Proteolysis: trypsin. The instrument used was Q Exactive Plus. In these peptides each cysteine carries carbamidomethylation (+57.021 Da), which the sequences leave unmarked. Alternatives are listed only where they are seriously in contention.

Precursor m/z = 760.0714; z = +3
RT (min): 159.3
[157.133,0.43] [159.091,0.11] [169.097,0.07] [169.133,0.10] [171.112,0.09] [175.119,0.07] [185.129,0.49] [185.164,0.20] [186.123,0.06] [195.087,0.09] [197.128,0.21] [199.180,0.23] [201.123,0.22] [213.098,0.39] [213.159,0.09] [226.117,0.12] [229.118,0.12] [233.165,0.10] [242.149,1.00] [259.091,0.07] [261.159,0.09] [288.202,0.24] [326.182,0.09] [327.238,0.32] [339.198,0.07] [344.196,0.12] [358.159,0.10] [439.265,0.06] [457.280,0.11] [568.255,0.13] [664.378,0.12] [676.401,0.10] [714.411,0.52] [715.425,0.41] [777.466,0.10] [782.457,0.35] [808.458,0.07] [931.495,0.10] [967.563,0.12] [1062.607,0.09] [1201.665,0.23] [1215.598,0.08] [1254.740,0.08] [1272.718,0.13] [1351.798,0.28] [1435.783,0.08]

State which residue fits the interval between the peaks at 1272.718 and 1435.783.
The residue mass of tyrosine (Y) is 163.063, which matches the gap of 163.065.

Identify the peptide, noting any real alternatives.
1. LAGLVEEMYAAYGKPVFLIGH	firm

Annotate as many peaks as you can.
157.133 a(2)
169.133 internal-PV-28
171.112 internal-GL
185.129 b(2)
185.164 internal-LV-28
186.123 internal-GK
195.087 y(2)-18
197.128 internal-PV
201.123 internal-VE-28
213.098 y(2)
213.159 internal-LV
229.118 internal-VE
233.165 internal-FL-28
242.149 b(3)
259.091 internal-EE
261.159 internal-FL
326.182 y(3)
344.196 internal-PVF
358.159 internal-VEE
439.265 y(4)
457.280 internal-PVFL
782.457 y(7)
967.563 y(9)
1201.665 y(11)
1272.718 y(12)
1435.783 y(13)

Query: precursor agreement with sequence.
Theory gives m/z 760.0695; the error is then +2.5 ppm.